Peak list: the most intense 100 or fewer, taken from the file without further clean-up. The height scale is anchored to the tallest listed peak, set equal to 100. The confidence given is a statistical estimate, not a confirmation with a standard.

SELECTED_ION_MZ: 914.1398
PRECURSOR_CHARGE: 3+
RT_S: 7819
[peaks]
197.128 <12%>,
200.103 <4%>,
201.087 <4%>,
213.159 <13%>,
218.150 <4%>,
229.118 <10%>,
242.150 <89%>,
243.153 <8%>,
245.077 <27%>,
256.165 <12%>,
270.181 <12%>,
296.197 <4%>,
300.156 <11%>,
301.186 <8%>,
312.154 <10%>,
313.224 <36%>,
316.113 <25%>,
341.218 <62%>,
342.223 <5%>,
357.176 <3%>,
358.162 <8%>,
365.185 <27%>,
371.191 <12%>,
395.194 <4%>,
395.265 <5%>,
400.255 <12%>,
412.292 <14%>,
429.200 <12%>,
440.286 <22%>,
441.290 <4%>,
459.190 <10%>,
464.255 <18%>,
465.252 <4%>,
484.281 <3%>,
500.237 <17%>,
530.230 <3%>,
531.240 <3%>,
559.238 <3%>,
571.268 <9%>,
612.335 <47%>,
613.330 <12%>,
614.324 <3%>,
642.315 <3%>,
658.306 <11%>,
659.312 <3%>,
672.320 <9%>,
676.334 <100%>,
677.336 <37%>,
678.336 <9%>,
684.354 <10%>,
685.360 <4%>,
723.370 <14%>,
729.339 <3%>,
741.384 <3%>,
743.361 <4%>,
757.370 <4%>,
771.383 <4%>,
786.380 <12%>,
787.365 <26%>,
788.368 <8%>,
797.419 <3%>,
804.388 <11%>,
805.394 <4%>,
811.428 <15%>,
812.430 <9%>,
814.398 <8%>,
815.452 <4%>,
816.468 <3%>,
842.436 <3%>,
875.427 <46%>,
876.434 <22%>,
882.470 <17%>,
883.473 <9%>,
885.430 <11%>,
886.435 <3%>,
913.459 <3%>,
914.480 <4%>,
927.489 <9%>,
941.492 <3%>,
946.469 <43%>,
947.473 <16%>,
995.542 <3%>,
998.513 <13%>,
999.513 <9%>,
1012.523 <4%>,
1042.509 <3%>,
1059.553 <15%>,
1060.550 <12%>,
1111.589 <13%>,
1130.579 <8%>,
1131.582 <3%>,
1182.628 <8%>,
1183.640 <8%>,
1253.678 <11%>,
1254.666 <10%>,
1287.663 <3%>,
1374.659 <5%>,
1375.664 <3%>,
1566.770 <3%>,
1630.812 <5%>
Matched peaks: int AQ 200.103, int EA 201.087, y2 218.150, int ID 229.118, b3 242.150, b3 13C 243.153, int DE 245.077, int IAA 256.165, int AVV 270.181, int AID 300.156, y3-CH4SO 301.186, int PDV 312.154, a4 313.224, int DEA 316.113, b4 341.218, b4 13C 342.223, int DGAL 357.176, int IDE 358.162, y3 365.185, int AAID 371.191, y4-CH4SO 400.255, a5 412.292, int AIDE 429.200, b5 440.286, b5 13C 441.290, int PDVM[+15.9949] 459.190, y4 464.255, int PDVM[+15.9949]A 530.230, y6-CH4SO 612.335, y6 676.334, y6 13C 677.336, y6 13C2 678.336, b8 757.370, y15-NH3++ 771.383, y7-H2O 786.380, y7-NH3 787.365, y7-NH3 13C 788.368, y7 804.388, y7 13C 805.394, y8-CH4SO 811.428, y8-CH4SO 13C 812.430, b9 814.398, y8 875.427, y8 13C 876.434, y9-CH4SO 882.470, y9-CH4SO 13C 883.473, b10 885.430, b10 13C 886.435, y9 946.469, y9 13C 947.473, b11 998.513, b11 13C 999.513, y10-NH3 1042.509, y10 1059.553, y10 13C 1060.550, b12 1111.589, y11 1130.579, y11 13C 1131.582, b13 1182.628, b13 13C 1183.640, b14 1253.678, y13 1374.659, y13 13C 1375.664
Rank 1: GLAVVSDDGALIAAIDEALAAQPDVM[+15.9949]AK, 99%
PTMs: oxidation on M26; Chemical formula: C118H198N30O42S; Precursor error: -0.9 ppm; Explained intensity: 83%; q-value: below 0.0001; Protein: Aspartyl/glutamyl-tRNA(Asn/Gln) amidotransferase subunit B (gatB, A0AAJ5VEL0); Order not shown by the fragments: G1-A3, S6-D8, D16-E17, P23-D24, A27-K28

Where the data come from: organism=Microbacterium sp. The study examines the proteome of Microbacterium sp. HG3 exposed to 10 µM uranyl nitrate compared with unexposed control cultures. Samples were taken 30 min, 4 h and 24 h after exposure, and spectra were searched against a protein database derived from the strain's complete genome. Experimental condition: strain: HG3. Digestion was done with trypsin. MS instrument: Q Exactive HF.